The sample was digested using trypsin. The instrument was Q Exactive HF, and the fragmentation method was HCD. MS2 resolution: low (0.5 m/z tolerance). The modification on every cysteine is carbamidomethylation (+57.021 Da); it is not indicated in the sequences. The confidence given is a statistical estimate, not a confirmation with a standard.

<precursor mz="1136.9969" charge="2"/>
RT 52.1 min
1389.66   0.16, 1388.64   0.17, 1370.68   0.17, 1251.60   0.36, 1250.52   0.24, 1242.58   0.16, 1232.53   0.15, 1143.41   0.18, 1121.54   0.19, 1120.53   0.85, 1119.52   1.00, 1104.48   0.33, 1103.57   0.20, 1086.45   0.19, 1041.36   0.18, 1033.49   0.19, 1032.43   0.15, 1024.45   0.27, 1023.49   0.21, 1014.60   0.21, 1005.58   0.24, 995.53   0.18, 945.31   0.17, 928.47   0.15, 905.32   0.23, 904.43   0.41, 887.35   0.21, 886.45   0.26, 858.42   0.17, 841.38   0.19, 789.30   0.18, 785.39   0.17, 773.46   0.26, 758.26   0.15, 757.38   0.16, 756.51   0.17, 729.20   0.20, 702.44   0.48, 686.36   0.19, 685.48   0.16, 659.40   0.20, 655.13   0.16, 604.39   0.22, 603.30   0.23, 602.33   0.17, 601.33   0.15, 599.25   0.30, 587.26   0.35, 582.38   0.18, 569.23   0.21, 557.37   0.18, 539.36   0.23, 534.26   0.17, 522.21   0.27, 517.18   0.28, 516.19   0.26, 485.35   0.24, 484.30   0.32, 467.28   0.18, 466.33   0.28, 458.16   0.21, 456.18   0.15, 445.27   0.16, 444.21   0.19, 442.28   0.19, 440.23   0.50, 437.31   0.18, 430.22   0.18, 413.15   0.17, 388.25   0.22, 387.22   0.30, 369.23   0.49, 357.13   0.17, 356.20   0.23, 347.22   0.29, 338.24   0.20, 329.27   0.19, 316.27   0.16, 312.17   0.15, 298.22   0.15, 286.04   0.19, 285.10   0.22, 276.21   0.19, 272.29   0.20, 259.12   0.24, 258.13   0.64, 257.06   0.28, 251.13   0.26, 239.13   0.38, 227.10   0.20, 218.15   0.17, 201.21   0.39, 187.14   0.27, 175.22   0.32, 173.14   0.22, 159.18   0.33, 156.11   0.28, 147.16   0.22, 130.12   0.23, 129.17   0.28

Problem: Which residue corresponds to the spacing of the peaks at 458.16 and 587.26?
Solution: The residue matching the gap of 129.10 is glutamate (E), residue mass 129.04.

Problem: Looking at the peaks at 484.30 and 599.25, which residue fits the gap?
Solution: Here the gap is 114.95, a match for aspartate (D) with its residue mass of 115.03.

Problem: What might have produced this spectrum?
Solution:
1. EAEGAEWLHFASCGEDHTVK: near certain, 99%

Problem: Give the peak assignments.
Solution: y1-18 (129.17) | y1 (147.16) | Imm-W (159.18) | a2 (173.14) | b2 (201.21) | b3-18 (312.17) | y3-18 (329.27) | y3 (347.22) | b4-18 (369.23) | b4 (387.22) | a5 (430.22) | b5-18 (440.23) | b5 (458.16) | y4-18 (466.33) | y4 (484.30) | b6-18 (569.23) | b6 (587.26) | y5 (599.25) | b7 or b14(2+) (773.46) | y7 (785.39) | a8 (858.42) | b8 (886.45) | y8 (945.31) | a9 (995.53) | b9 (1023.49) | y9 (1032.43) | y10-17 (1086.45) | y10 (1103.57) | y11-18 (1232.53) | y11 (1250.52)

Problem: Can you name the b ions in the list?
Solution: b2, b4, b5, b6, b8 and b9.

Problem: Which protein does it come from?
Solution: Elongator complex protein 2 (ELP2, Q6IA86), residues 798 to 817.